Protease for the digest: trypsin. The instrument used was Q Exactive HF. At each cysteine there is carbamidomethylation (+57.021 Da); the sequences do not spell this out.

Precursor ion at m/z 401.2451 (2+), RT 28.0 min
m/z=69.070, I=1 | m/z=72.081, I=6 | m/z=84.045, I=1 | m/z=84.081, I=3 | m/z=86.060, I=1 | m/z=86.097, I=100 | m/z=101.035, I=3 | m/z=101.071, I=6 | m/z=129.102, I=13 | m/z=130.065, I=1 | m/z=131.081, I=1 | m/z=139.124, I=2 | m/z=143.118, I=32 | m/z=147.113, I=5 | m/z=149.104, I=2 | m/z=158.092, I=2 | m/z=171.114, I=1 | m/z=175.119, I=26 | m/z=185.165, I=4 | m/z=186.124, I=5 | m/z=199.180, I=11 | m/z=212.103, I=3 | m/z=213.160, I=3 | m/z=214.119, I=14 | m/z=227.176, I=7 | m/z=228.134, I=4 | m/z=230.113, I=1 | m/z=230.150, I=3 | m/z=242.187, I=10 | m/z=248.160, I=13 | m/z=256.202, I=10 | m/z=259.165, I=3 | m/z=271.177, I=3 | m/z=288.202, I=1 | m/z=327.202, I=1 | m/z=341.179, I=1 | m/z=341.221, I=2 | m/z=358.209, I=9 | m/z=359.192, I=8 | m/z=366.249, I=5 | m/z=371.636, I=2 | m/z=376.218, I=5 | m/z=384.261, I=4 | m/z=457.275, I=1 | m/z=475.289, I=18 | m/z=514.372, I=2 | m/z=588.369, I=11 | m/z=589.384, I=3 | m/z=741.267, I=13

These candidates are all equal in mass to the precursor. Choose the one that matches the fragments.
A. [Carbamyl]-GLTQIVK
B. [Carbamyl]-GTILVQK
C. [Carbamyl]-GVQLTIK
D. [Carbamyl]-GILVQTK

[Carbamyl]-GILVQTK, listed as D.

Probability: 85%
Assigned peaks: imm(V) 72.08, imm(Q-NH3) 84.05, imm(K-NH3) 84.08, imm(L/I) 86.10, b1+ 101.04, imm(Q) 101.07, y1-H2O+ 129.10, y1+ 147.11, int LV-CO 185.17, a2+ 186.12, int IL-CO 199.18, int QT-H2O 212.10, int LV 213.16, b2+ 214.12, int IL 227.18, int VQ 228.13, int QT 230.11, y2-H2O+ 230.15, y2+ 248.16, b3+ 327.20, y3-H2O+ 358.21, y3-NH3+ 359.19, y3+ 376.22, y4-H2O+ 457.28, y4+ 475.29, y5+ 588.37